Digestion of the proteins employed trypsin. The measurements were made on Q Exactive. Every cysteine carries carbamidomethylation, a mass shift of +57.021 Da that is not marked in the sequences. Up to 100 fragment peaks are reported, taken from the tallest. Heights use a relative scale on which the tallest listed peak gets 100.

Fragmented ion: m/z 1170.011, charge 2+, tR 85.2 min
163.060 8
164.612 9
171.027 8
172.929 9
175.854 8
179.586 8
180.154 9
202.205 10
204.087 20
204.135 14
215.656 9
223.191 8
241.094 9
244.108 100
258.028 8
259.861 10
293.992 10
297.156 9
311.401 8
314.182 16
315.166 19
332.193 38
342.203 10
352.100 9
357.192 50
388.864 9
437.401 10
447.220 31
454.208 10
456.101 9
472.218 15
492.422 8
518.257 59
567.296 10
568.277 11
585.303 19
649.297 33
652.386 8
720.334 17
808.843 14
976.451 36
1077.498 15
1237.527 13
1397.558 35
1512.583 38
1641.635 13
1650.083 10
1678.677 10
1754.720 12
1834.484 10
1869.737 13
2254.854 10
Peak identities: 204.135 -> y2, 332.193 -> y3, 447.220 -> y4, 518.257 -> y5, 649.297 -> y6, 720.334 -> y7, 976.451 -> y10, 1077.498 -> y11, 1237.527 -> y12, 1397.558 -> y13, 1512.583 -> y14, 1641.635 -> y15, 1754.720 -> y16, 1869.737 -> y17, 244.108 -> b2, 357.192 -> b3, 585.303 -> b5, 314.182 -> y3-H2O, 315.166 -> y3-NH3, 567.296 -> b5-H2O, 342.203 -> internal-ILD
Likeliest peptide: WGILDIEDCCTGAQAMADQGK
ID confidence: 99%
Other possibilities: none found
PTMs: only the fixed ones; Theoretical neutral mass: 2338.0028 Da; Backbone bonds with an ion: 16 of 20; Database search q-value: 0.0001; Precursor neutral mass: 2338.007 Da; Residues the ladder does not order: W1-G2, G12-Q14, G20-K21